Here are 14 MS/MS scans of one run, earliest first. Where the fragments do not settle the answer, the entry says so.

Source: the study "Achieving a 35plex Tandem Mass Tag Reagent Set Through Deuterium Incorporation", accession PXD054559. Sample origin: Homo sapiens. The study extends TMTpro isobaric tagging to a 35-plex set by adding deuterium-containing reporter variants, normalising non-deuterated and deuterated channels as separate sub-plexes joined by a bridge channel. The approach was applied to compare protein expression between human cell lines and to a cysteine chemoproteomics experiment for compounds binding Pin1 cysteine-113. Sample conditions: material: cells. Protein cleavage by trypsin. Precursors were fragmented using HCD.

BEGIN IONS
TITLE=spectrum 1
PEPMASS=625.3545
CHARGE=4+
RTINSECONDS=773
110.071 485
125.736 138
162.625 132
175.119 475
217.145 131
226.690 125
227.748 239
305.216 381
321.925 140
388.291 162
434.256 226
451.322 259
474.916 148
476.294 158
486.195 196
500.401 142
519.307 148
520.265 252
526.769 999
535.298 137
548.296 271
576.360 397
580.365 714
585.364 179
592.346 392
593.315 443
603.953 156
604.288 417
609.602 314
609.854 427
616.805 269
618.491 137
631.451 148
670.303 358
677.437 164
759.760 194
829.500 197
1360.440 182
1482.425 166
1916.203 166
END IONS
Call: unidentified

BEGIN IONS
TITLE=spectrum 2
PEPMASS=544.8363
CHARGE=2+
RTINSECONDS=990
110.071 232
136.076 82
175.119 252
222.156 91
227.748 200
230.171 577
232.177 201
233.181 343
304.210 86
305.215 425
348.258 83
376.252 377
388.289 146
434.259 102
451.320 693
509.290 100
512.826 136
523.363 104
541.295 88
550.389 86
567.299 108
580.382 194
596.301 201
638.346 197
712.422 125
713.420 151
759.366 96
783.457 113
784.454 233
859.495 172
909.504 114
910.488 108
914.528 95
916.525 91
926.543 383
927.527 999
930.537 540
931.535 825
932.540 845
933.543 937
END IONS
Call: no reliable match

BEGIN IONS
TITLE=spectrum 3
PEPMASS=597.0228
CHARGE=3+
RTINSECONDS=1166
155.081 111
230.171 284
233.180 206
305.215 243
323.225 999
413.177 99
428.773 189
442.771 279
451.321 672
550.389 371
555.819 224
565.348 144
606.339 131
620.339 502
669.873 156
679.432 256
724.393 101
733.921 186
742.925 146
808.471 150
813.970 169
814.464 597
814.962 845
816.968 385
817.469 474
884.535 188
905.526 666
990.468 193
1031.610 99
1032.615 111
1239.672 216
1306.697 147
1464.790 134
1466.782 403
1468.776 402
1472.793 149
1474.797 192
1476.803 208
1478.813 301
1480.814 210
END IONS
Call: unassigned

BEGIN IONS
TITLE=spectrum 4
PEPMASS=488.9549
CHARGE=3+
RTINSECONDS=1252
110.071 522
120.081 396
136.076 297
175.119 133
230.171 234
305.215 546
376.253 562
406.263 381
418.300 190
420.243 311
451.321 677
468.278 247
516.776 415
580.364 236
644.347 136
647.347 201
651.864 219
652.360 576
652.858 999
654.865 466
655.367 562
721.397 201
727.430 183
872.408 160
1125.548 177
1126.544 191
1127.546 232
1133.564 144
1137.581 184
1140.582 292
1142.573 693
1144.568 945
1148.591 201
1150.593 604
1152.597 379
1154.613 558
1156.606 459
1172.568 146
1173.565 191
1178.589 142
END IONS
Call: no confident match

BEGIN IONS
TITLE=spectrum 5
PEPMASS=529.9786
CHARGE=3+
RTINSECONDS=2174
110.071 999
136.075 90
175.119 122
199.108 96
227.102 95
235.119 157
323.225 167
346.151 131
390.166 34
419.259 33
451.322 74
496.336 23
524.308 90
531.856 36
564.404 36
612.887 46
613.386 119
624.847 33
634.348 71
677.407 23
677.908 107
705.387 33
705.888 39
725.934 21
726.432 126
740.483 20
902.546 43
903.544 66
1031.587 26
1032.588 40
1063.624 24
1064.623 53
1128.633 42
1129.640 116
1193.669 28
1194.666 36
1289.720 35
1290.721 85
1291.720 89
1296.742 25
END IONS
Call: not identified

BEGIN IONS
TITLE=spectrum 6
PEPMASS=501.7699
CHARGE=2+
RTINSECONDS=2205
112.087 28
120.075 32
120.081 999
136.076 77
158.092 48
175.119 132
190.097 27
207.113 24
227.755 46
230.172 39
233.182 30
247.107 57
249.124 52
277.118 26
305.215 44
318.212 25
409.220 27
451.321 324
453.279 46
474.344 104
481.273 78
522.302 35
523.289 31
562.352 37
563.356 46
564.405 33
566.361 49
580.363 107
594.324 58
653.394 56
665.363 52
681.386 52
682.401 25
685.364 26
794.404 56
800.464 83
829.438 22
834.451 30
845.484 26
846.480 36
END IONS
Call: no reliable match

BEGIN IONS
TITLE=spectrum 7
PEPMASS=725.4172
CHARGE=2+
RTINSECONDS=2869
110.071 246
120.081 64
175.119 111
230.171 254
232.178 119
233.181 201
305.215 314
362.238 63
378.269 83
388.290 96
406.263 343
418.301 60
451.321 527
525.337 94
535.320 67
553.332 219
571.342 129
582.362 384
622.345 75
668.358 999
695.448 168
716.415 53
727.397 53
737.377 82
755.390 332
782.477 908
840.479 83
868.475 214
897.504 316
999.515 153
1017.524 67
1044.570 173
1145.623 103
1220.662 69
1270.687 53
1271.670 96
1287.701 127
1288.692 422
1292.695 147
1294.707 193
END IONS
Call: (+304.21)-GYTEIMK(+304.21)
Confidence: uncertain
Peak labels: 305.215 (whole tag) | 362.238 (b1) | 451.321 (y1) | 582.362 (y2) | 695.448 (y3) | 716.415 (p-H2O²⁺) | 727.397 (a4) | 737.377 (b4-H2O) | 755.390 (b4) | 840.479 (a5) | 868.475 (b5) | 999.515 (b6)

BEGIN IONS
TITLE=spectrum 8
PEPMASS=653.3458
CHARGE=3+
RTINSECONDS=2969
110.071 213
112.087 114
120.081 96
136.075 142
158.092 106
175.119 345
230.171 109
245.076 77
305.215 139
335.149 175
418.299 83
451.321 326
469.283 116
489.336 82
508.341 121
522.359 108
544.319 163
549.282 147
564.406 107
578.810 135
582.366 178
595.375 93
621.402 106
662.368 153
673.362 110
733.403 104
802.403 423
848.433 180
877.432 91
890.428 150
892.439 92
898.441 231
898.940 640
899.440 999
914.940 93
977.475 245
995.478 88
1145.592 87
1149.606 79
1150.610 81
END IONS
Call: none found
Some peaks fit a peptide that may have been co-isolated: (+304.21)-DELADEIANSSGK(+304.21), charge 3, m/z 653.02; its peaks: 451.321 (y1) | 508.341 (y2) | 549.282 (b2) | 595.375 (y3) | 662.368 (b3) | 733.403 (b4) | 848.433 (b5) | 977.475 (b6)

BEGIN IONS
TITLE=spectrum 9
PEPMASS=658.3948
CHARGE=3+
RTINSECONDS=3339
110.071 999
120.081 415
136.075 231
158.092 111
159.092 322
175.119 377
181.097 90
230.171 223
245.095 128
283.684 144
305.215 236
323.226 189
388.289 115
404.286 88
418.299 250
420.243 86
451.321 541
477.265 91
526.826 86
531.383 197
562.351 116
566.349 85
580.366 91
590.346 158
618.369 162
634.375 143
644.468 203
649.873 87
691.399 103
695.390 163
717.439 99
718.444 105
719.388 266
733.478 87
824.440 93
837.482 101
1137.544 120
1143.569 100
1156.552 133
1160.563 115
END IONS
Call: no confident match

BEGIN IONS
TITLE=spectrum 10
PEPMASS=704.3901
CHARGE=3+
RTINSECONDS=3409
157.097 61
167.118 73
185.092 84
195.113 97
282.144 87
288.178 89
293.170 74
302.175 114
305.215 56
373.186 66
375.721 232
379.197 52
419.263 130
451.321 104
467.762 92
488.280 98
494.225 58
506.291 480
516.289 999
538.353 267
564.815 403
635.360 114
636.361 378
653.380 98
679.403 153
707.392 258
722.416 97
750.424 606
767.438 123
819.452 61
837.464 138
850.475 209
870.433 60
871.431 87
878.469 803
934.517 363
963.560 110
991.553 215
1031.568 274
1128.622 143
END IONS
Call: unassigned

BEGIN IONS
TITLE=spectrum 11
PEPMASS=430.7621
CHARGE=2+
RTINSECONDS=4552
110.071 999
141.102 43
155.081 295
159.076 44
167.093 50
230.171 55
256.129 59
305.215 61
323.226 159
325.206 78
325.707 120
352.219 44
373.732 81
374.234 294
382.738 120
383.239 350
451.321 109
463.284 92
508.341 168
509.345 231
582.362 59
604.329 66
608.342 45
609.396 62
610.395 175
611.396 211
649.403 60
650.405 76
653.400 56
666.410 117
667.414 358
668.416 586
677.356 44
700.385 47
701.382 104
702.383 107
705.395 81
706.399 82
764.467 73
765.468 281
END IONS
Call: unassigned

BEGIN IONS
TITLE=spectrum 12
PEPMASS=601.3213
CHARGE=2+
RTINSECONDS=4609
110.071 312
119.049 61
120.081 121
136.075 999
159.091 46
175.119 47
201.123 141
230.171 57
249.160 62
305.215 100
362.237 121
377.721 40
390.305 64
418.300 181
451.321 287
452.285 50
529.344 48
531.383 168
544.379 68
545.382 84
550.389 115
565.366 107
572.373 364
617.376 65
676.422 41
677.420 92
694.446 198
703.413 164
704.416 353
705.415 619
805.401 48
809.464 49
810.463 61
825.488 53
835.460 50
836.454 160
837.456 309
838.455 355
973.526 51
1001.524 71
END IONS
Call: none found

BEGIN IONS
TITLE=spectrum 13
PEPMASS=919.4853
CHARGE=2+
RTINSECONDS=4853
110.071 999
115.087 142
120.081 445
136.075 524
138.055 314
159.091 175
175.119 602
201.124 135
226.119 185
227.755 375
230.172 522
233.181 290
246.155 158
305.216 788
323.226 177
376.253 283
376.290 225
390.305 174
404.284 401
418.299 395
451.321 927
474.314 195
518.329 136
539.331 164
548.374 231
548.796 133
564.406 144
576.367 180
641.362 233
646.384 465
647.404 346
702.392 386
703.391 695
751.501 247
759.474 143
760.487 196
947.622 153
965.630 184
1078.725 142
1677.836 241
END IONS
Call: none found

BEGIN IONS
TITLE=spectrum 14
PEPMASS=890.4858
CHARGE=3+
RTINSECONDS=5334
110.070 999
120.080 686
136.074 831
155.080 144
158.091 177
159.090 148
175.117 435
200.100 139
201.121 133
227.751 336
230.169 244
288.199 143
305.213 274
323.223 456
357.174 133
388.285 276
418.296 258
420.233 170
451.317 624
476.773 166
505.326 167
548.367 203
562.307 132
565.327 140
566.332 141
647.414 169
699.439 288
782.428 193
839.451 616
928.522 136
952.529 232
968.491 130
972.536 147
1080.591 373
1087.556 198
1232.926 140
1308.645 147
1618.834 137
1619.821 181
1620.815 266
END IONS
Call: no reliable match